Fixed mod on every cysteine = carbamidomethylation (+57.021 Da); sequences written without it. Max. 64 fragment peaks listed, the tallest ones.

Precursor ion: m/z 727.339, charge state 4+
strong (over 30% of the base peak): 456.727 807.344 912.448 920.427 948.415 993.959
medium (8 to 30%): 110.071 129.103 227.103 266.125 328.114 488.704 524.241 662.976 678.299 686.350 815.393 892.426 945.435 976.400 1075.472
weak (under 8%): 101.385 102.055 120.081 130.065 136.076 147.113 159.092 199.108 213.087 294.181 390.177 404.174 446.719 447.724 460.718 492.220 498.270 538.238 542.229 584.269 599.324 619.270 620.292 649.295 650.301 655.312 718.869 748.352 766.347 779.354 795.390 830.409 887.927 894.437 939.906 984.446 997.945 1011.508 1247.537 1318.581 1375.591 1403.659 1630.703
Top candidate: AGHPEWELPDDAGKYNDVPESTGFFK
Confidence in the match: high, 99%
Competing matches: nothing close
Molecular formula: C132H184N32O43 | Calculated mass: 2905.3195 Da | Share of listed intensity explained: 83% | Bonds covered: 19 of 25 | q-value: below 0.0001 | Measured neutral mass: 2905.327 Da
Peak identities: 147.113 -> y1 +K, 294.181 -> y2 +F, 498.270 -> y4 +GF, 599.324 -> y5 +T, 686.350 -> y6 +S, 815.393 -> y7 +E, 912.448 -> y8 +P, 456.727 -> y8 2+, 1011.508 -> y9 +V, 1403.659 -> y12 +YND, 830.409 -> y15 2+ +AGK, 887.927 -> y16 2+ +D, 945.435 -> y17 2+ +D, 993.959 -> y18 2+ +P, 662.976 -> y18 3+, 266.125 -> b3 +AGH, 492.220 -> b5 +PE, 678.299 -> b6 +W, 807.344 -> b7 +E, 404.174 -> b7 2+, 920.427 -> b8 +L, 460.718 -> b8 2+, 1247.537 -> b11 +PDD, 1318.581 -> b12 +A, 1375.591 -> b13 +G, 948.415 -> b17 2+, 997.945 -> b18 2+ +V, 129.103 -> y1-H2O, 894.437 -> y8-H2O, 447.724 -> y8-H2O 2+, 939.906 -> b17-NH3 2+, 650.301 -> a6, 199.108 -> int PE-CO, 213.087 -> int PD, 227.103 -> int PE, 328.114 -> int PDD, 542.229 -> int PEWE, 584.269 -> int PDDAGK, 619.270 -> int PESTGF, 655.312 -> int PEWEL, 102.055 -> E immonium, 110.071 -> H immonium, 120.081 -> F immonium, 136.076 -> Y immonium, 159.092 -> W immonium

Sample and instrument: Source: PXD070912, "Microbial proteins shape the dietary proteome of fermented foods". Conditions of this sample: material: tempeh; extract: SDS lysate, S-Trap tryptic peptides. Enzyme: trypsin. Data were collected with HCD fragmentation on Orbitrap Exploris 480.